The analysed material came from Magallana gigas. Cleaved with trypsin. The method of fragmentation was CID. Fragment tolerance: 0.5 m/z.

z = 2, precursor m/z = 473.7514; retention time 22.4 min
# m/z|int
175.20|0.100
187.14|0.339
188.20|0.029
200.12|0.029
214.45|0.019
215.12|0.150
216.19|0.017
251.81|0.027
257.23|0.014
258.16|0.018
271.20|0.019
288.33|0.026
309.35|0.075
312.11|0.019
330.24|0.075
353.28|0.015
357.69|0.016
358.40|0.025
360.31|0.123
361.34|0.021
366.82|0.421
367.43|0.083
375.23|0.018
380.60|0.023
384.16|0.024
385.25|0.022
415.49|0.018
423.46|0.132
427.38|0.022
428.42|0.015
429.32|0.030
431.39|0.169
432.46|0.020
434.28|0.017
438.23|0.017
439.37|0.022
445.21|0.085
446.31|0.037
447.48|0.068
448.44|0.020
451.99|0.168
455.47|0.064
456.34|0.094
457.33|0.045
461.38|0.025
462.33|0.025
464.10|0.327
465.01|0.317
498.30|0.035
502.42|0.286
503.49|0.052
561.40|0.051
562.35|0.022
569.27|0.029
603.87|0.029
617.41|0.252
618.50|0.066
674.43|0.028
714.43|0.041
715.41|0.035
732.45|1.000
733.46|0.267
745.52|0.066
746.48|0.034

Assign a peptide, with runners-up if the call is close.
{"TLDDAAGKR": "99%"}

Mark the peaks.
m/z 175.20: y1
m/z 187.14: a2
m/z 215.12: b2
m/z 330.24: b3
m/z 360.31: y3
m/z 361.34: y3 isotope
m/z 366.82: y7²⁺
m/z 423.46: y8²⁺
m/z 431.39: y4
m/z 432.46: y4 isotope
m/z 445.21: b4
m/z 498.30: b5-H2O
m/z 502.42: y5
m/z 503.49: y5 isotope
m/z 569.27: b6-H2O
m/z 617.41: y6
m/z 618.50: y6 isotope
m/z 714.43: y7-H2O
m/z 732.45: y7
m/z 733.46: y7 isotope

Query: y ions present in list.
y1, y3, y4, y5, y6, y7 and y8.

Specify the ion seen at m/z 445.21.
It is b4 at m/z 445.21: the first 4 residues (TLDD), charge 1+.